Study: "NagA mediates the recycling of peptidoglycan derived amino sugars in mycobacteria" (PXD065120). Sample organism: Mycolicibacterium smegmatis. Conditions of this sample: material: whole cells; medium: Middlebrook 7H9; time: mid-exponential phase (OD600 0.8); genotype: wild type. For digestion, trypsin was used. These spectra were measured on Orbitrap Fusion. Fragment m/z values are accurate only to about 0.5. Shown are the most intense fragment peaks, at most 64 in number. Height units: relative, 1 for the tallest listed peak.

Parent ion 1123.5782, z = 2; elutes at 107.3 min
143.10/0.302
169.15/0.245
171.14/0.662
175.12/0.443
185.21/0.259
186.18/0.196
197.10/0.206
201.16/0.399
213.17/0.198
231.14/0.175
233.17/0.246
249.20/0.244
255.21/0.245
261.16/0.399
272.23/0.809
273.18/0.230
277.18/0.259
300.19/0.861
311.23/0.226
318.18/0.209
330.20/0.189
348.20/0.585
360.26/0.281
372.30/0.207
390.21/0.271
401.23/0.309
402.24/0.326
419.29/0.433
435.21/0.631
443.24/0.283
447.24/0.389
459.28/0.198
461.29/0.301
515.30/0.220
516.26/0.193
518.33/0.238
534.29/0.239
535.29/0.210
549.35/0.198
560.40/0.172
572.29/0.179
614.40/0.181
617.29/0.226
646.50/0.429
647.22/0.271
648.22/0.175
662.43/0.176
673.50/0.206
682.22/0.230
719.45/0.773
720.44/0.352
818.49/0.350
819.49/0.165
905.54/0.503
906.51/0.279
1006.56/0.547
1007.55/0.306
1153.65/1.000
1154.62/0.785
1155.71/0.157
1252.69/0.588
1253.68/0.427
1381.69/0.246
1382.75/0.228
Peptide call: VAEFLGFTEVFTSVGQVYPR
Match confidence: high, 99%
Mods: none; Molecular formula: C106H156N24O30; Monoisotopic mass: 2245.1419 Da; Share of listed intensity explained: 57%; Cleavages seen: 16 of 19; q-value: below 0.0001; Protein's organism: Mycolicibacterium smegmatis; Neutral mass: 2245.142 Da
Assignments: 143.10 [a2] | 171.14 [b2] | 175.12 [y1] | 255.21 [y2-NH3] | 272.23 [y2 or a3] | 300.19 [b3] | 419.29 [a4] | 435.21 [y3] | 447.24 [b4] | 534.29 [y4] | 560.40 [b5] | 617.29 [b6] | 662.43 [y5] | 719.45 [y6] | 720.44 [y6 isotope] | 818.49 [y7] | 819.49 [y7 isotope] | 905.54 [y8] | 906.51 [y8 isotope] | 1006.56 [y9] | 1007.55 [y9 isotope] | 1153.65 [y10] | 1154.62 [y10 isotope] | 1252.69 [y11] | 1253.68 [y11 isotope] | 1381.69 [y12] | 1382.75 [y12 isotope]